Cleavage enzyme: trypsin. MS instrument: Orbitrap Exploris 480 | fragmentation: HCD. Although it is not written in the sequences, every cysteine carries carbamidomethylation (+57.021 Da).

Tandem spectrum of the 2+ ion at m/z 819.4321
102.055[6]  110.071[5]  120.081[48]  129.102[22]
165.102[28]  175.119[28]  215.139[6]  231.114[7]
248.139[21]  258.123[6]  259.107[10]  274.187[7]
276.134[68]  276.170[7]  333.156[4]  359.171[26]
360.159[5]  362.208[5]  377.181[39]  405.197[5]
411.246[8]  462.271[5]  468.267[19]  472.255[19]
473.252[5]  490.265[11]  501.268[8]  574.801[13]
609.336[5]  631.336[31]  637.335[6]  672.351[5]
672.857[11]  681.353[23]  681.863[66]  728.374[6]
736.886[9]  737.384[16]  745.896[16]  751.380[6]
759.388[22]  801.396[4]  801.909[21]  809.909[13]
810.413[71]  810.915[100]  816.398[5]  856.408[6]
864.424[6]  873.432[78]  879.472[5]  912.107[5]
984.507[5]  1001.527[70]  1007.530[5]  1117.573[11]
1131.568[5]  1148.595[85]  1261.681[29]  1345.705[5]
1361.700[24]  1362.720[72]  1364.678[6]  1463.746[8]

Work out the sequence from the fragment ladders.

With a charge of 2+, the precursor at m/z 819.4321 amounts to 1636.850 Da as a neutral molecule.

y ladder (C-terminus first), start = water + proton (19.018):
y1 175.119: +156.101 = R
y2 274.187: +99.068 = V
y3 411.246: +137.059 = H
y4 468.267: +57.021 = G
y5 631.336: +163.069 = Y
y6 759.388: +128.052 = Q
y7 873.432: +114.044 = N
y8 1001.527: +128.095 = K
y9 1148.595: +147.068 = F
y10 1261.681: +113.086 = L/I
y11 1362.720: +101.039 = T
Delta (MH+ - last y): 275.14 = a gap, perhaps F + Q, or K + M(+15.99)

b ions read from the N-terminal end; the starting point is a proton (1.007):
b2 276.134: +275.127 = a gap, perhaps F + Q, or K + M(+15.99)
b3 377.181: +101.047 = T
b4 490.265: +113.084 = L/I
b5 637.335: +147.070 = F
b7 879.472: +242.137 = a gap, perhaps E + L/I, or K + N
b8 1007.530: +128.058 = Q
b? 1364.678: +357.148 = an unread stretch
b? 1463.746: +99.068 = V
Beyond the last b ion, up to the whole peptide (MH+, less water): 156.10 = R

Reading, N- to C-terminus: [275.127]TLFKNQYGHVR (unresolved stretches are given as masses). I and L are not distinguished.

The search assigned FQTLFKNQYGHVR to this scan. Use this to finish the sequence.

275.127 Da is FQ, whose residues add up to 275.127.
The peptide's calculated mass is 1636.847 Da.

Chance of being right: 99%
Peaks accounted for: 110.071: imm. H, 120.081: imm. F, 175.119: y1, 215.139: int(TL), 248.139: a2, 258.123: b2-H2O, 259.107: b2-NH3, 274.187: y2, 276.134: b2, 276.170: int(FK), 359.171: b3-H2O, 360.159: b3-NH3, 362.208: int(TLF), 377.181: b3, 411.246: y3, 462.271: a4, 468.267: y4, 472.255: b4-H2O, 490.265: b4, 501.268: y8^2, 574.801: y9^2, 609.336: a5, 631.336: y5, 637.335: b5, 672.857: y11-H2O^2, 681.863: y11^2, 736.886: y12-H2O^2, 737.384: y12-NH3^2, 745.896: y12^2, 759.388: y6, 810.915: precursor-NH3^2, 856.408: y7-NH3, 873.432: y7, 879.472: b7, 984.507: y8-NH3, 1001.527: y8, 1007.530: b8, 1131.568: y9-NH3, 1148.595: y9, 1261.681: y10, 1345.705: y11-NH3, 1362.720: y11, 1364.678: b11, 1463.746: b12